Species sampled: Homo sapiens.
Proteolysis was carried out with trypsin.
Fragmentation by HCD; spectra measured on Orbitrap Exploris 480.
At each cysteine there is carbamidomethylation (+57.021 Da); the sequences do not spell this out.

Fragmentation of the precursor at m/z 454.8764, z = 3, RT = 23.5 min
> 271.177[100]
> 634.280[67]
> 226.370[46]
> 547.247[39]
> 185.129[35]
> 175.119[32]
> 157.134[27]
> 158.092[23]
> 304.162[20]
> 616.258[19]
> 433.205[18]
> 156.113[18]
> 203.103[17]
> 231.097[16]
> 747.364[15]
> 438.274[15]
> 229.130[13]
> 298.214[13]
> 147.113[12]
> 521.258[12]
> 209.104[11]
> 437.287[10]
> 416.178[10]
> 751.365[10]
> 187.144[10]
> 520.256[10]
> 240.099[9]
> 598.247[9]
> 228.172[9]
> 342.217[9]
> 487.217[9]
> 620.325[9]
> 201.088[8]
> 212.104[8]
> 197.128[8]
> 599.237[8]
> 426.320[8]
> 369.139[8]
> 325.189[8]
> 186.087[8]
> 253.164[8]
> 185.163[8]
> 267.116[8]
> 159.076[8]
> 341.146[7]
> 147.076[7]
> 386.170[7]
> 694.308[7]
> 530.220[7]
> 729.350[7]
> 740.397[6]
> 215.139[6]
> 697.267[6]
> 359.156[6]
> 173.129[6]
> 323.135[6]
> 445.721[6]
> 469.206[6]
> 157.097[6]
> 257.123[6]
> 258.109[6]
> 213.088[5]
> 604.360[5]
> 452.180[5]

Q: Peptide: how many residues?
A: Number of residues: 12.

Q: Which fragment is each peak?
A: 175.12 -> y1 +R, 304.16 -> y2 +E, 433.21 -> y3 +E, 547.25 -> y4 +N, 634.28 -> y5 +S, 747.36 -> y6 +L, 231.10 -> b2 +TE, 359.16 -> b3 +Q, 416.18 -> b4 +G, 487.22 -> b5 +A, 616.26 -> b6 +E, 158.09 -> y1-NH3, 530.22 -> y4-NH3, 213.09 -> b2-H2O, 341.15 -> b3-H2O, 469.21 -> b5-H2O, 598.25 -> b6-H2O, 599.24 -> b6-NH3, 203.10 -> a2, 240.10 -> int GAE-H2O, 257.12 -> int QGA, 258.11 -> int GAE, 386.17 -> int EQGA

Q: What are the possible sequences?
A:
- TEQGAELSNEER 99%

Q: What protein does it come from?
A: 14-3-3 protein theta (YWHAQ, P27348), residues 30 to 41; number of other genes with the same peptide: 1.

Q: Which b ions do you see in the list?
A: b2, b3, b4, b5 and b6.